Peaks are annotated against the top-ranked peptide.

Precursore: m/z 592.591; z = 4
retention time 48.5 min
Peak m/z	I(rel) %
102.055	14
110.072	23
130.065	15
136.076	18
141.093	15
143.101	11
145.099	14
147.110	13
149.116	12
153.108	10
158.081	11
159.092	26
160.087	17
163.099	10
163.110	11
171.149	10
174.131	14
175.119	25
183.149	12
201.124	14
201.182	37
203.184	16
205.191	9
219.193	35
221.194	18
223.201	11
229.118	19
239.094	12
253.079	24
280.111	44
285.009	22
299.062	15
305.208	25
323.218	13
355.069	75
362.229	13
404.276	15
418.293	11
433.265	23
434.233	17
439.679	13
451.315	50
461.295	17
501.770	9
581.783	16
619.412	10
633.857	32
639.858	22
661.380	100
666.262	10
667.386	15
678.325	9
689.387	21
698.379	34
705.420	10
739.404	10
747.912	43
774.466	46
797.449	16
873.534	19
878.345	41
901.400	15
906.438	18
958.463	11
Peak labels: imm E = 102.055, b1 = 362.229, b2 = 433.265, y1 = 451.315, y3 = 619.412, y8^2 = 633.857, b4 = 661.380, y9^2 = 698.379, y10-NH3^2 = 739.404, y10^2 = 747.912, b5 = 774.466, y11^2 = 797.449, b6 = 873.534
Call: (+304.21)-GALDIVVENTFREPAK(+304.21)
Reliability: confident, 99%
Alternatives: none found
Modified residues: an iTRAQ 8-plex tag on the N-terminus and an iTRAQ 8-plex tag on K16; Molecular formula: C92[13C]14H175N27[15N]2O31; Intensity explained: 31%; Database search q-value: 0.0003; Organism: Penaeus vannamei

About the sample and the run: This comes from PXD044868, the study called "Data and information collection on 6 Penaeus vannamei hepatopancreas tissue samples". Sample: Penaeus vannamei. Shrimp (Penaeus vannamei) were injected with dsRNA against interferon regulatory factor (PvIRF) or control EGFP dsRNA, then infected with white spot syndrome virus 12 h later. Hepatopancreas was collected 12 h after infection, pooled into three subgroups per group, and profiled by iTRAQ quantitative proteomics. Recorded for this sample: material: hepatopancreas; treatment: white spot syndrome virus infection; time: 12 h post infection. Cleaved with trypsin. Acquisition instrument: Q Exactive HF.